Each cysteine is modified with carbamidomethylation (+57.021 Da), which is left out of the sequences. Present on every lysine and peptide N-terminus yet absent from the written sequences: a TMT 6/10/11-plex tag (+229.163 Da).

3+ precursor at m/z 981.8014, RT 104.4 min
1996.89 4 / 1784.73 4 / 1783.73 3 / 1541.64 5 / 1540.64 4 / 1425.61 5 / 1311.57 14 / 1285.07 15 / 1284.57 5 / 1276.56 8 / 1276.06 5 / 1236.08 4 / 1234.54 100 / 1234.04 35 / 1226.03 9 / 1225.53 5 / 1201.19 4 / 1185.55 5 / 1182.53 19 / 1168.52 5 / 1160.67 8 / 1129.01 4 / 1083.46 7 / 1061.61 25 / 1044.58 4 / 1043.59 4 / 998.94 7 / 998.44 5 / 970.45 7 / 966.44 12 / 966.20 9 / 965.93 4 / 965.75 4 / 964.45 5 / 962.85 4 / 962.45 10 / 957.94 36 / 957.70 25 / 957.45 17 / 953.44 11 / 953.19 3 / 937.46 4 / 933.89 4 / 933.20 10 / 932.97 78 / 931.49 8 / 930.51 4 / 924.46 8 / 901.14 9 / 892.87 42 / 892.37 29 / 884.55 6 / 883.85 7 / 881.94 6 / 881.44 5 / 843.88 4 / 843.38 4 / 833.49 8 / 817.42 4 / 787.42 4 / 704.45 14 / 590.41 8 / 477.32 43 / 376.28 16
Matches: {"ESNNLT[Phospho]DVENDNEVIDENITK": 0.95}
Elemental formula: C113[13C]8H198N29[15N]2O51P
Precursor mass error: +0.8 ppm
From protein: SWIB/MDM2 domain-containing protein (PF3D7_0611400, C6KSV9)
Protein positions: 465-485
Organism: Plasmodium falciparum
Observed mass: 2942.382 Da
Ions assigned:
1996.89 4 (?) / 1784.73 4 (b13 isotope) / 1783.73 3 (b13) / 1541.64 5 (b11 isotope) / 1540.64 4 (b11) / 1425.61 5 (b10) / 1311.57 14 (b9) / 1285.07 15 (?) / 1284.57 5 (y20-NH3++) / 1276.56 8 (?) / 1276.06 5 (?) / 1236.08 4 (?) / 1234.54 100 (?) / 1234.04 35 (?) / 1226.03 9 (?) / 1225.53 5 (?) / 1201.19 4 (?) / 1185.55 5 (?) / 1182.53 19 (b8) / 1168.52 5 (?) / 1160.67 8 (y8) / 1129.01 4 (?) / 1083.46 7 (b7) / 1061.61 25 (y7) / 1044.58 4 (y7-NH3) / 1043.59 4 (y7-H2O) / 998.94 7 (?) / 998.44 5 (?) / 970.45 7 (?) / 966.44 12 (?) / 966.20 9 (?) / 965.93 4 (?) / 965.75 4 (?) / 964.45 5 (?) / 962.85 4 (?) / 962.45 10 (?) / 957.94 36 (?) / 957.70 25 (?) / 957.45 17 (?) / 953.44 11 (?) / 953.19 3 (?) / 937.46 4 (?) / 933.89 4 (?) / 933.20 10 (?) / 932.97 78 (?) / 931.49 8 (y6-NH3) / 930.51 4 (y6-H2O) / 924.46 8 (?) / 901.14 9 (?) / 892.87 42 (?) / 892.37 29 (?) / 884.55 6 (?) / 883.85 7 (?) / 881.94 6 (y13++ isotope) / 881.44 5 (y13++) / 843.88 4 (?) / 843.38 4 (?) / 833.49 8 (y5) / 817.42 4 (?) / 787.42 4 (b5) / 704.45 14 (y4) / 590.41 8 (y3) / 477.32 43 (y2) / 376.28 16 (y1)

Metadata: Sampled organism(s): Plasmodium falciparum 3D7. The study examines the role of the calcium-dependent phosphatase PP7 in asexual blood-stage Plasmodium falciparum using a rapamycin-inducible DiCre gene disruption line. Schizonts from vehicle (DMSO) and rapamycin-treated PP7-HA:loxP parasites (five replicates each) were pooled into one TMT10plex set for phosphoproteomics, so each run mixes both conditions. Experimental condition: strain: 3D7 DiCre PP7-HA:loxP; material: schizonts (saponin-lysed parasite pellet); medium: RPMI 1640 with Albumax II in human erythrocytes; extract: SMOAC phosphopeptide enrichment, basic reversed-phase fractionation; tmt channels: vehicle (DMSO) vs rapamycin-induced PP7 disruption, 5 each; fraction: fraction 4. The protease used was trypsin. Instrument and fragmentation method: Orbitrap Eclipse, CID.